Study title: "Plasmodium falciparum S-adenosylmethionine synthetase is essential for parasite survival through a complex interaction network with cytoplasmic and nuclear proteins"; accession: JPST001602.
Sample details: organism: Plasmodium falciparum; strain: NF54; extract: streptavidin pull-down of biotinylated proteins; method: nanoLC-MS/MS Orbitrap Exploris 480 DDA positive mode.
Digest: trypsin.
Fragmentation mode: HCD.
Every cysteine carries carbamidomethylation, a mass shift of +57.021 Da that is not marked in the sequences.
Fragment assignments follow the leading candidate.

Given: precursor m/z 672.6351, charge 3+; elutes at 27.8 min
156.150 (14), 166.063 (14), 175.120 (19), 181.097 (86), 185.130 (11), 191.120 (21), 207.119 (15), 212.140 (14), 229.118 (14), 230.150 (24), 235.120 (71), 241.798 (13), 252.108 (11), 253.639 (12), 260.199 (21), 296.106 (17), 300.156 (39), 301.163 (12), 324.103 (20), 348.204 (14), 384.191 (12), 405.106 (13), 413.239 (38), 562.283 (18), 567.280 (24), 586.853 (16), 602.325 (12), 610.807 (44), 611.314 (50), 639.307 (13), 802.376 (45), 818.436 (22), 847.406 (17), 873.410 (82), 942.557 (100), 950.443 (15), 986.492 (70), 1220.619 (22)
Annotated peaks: 175.120 [y(1)], 639.307 [y(5)], 802.376 [y(6)], 873.410 [y(7)], 986.492 [y(8)], 562.283 [y(9)++], 1220.619 [y(10)], 610.807 [y(10)++], 324.103 [b(2)], 296.106 [a(2)], 348.204 [int(PHL)], 405.106 [int(CED)], 611.314 [y(10)++ M+1]
Interpretation: YCEDLDPHLAYTAYER (confidence 0.99)
Mods: only the fixed ones
Formula: C89H126N22O30S
Mass error: +5.1 ppm
Explained intensity: 40%
Bond coverage: 8 of 15
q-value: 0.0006
Neutral mass: 2014.883 Da
Residues the ladder does not order: Y1-C2, E3-D6, T12-E15